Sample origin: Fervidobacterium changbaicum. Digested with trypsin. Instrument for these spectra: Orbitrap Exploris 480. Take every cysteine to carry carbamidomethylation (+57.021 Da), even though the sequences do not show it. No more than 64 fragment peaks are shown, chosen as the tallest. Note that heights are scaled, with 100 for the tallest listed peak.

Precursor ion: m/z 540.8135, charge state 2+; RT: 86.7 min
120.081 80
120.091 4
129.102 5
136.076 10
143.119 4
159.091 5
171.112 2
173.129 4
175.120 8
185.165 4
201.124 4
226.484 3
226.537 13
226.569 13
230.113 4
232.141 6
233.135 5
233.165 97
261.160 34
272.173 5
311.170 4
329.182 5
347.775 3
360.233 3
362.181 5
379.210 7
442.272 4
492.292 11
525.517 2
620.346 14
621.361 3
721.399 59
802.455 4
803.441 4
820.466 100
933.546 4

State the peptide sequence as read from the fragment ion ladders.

With a charge of 2+, the precursor at m/z 540.8135 amounts to 1079.612 Da as a neutral molecule.

y fragments, read from the C-terminus, starting with one water and one proton (19.018):
y1 175.120: +156.102 = R
y2 232.141: +57.021 = G
y3 379.210: +147.069 = F
y4 492.292: +113.082 = L/I
y5 620.346: +128.054 = Q
y6 721.399: +101.053 = T
y7 820.466: +99.067 = V
y8 933.546: +113.080 = L/I
How far from the last y ion to MH+? 147.07 = F

b series, reading in from the N-terminus, initial value a proton (1.007):
b2 261.160: +260.153 = a mass that would fit F + L/I
b3 360.233: +99.073 = V

For the matched peptide, FIVTQLFGR, the calculated mass is 1079.613 Da. Note that the steps do not separate L from I.

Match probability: 99%
Identified fragments: 175.120 -> y1 | 232.141 -> y2 | 379.210 -> y3 | 492.292 -> y4 | 620.346 -> y5 | 721.399 -> y6 | 820.466 -> y7 | 933.546 -> y8 | 261.160 -> b2 | 360.233 -> b3 | 362.181 -> y3-NH3 | 802.455 -> y7-H2O | 803.441 -> y7-NH3 | 233.165 -> a2 | 173.129 -> VT-CO internal | 201.124 -> VT internal | 230.113 -> TQ internal | 311.170 -> VTQ-H2O internal | 329.182 -> VTQ internal | 120.081 -> imm(F)